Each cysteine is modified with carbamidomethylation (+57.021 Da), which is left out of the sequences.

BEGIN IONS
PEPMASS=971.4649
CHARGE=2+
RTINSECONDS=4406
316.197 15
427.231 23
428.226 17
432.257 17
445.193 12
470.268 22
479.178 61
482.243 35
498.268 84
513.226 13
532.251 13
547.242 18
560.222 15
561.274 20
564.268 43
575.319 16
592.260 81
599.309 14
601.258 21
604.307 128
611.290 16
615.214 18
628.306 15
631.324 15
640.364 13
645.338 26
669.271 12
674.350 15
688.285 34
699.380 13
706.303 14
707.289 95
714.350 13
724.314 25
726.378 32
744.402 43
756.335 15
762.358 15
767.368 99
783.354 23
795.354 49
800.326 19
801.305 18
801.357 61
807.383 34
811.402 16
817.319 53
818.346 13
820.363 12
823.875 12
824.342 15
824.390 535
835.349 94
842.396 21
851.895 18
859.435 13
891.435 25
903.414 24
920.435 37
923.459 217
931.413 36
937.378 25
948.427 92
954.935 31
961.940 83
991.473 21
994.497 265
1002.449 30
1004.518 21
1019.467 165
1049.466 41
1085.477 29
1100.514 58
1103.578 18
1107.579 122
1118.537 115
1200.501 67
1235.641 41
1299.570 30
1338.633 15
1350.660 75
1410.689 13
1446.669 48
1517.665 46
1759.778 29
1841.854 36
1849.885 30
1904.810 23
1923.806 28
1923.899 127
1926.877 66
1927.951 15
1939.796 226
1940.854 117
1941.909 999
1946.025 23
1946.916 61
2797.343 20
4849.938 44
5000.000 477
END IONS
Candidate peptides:
- FSDELDQLAVGYGDGSIR, probability 99%
Mods: none
Molecular formula: C84H128N22O31
Theoretical neutral mass: 1940.9116 Da
Precursor error: +1.9 ppm
Backbone bonds with an ion: 10 of 17
Observed mass: 1940.915 Da
Residues whose order the peaks leave open: F1-E4, G13-D14, G15-R18
Fragment matches: 432.257: y4 | 445.193: int. SDEL | 479.178: b4 | 564.268: a5 | 592.260: b5 | 604.307: y6 | 707.289: b6 | 767.368: y7 | 824.390: y8 | 835.349: b7 | 920.435: a8 | 923.459: y9 | 931.413: b8-NH3 | 948.427: b8 | 991.473: a9 | 994.497: y10 | 1002.449: b9-NH3 | 1019.467: b9 | 1107.579: y11 | 1118.537: b10 | 1235.641: y12 | 1338.633: b12 | 1350.660: y13 | 1941.909: p

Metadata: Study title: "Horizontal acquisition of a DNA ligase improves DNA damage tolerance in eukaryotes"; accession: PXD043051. Organism(s): Adineta vaga. Conditions of this sample: material: whole animal soluble protein extract. The digesting enzyme was trypsin. What were the spectra measured on? timsTOF Pro.